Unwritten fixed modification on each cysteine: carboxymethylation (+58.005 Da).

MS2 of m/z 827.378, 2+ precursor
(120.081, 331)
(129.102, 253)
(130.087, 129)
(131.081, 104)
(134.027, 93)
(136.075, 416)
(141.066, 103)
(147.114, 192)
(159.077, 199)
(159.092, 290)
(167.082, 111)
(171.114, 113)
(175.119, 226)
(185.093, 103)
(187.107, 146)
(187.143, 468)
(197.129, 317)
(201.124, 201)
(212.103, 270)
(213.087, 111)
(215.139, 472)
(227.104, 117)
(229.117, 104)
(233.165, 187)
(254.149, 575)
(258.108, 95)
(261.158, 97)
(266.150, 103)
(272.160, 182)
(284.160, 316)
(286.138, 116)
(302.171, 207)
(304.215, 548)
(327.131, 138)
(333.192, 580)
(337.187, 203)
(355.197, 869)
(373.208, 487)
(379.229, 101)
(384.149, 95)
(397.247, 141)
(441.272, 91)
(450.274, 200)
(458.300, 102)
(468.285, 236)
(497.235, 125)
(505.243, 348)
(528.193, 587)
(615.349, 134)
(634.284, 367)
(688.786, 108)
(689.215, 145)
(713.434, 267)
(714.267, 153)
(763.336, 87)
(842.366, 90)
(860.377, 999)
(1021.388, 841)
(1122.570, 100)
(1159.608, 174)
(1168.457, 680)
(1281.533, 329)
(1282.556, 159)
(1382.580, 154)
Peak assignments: 120.08 (imm F), 129.10 (y1-H2O), 130.09 (y1-NH3), 131.08 (a2), 141.07 (b2-H2O), 147.11 (y1), 159.08 (b2), 159.09 (imm W), 187.14 (internal-LT-CO), 197.13 (internal-LT-H2O), 201.12 (internal-SL), 215.14 (internal-LT), 227.10 (internal-PE), 233.17 (internal-LF-CO), 254.15 (b3-H2O), 261.16 (internal-LF), 272.16 (b3), 284.16 (internal-SLT-H2O), 302.17 (internal-SLT), 333.19 (y2), 355.20 (b4-H2O), 373.21 (b4), 468.29 (b5-H2O), 505.24 (y4), 528.19 (internal-PEEGD), 615.35 (b6-H2O), 634.28 (y5), 714.27 (internal-PEEGDW), 763.34 (y6), 842.37 (y7-H2O), 860.38 (y7), 1021.39 (y8), 1168.46 (y9), 1281.53 (y10), 1382.58 (y11)
Peptide call: ASLTLFCPEEGDWK
Probability: 0.99
Also possible: none in contention
PTMs: only the fixed ones
Calculated mass: 1652.7392 Da
Cleavages seen: 11 of 13
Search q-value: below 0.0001
Precursor neutral mass: 1652.741 Da
Order not shown by the fragments: A1-S2, G11-D12

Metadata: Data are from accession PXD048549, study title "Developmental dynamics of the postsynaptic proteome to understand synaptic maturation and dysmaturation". Species listed for the study: Callithrix jacchus and Mus musculus. Conditions of this sample: health: normal; time: adult; extract: postsynaptic density fraction. Enzyme used for proteolysis: trypsin. Acquisition details: instrument Q Exactive HF-X, fragmentation HCD.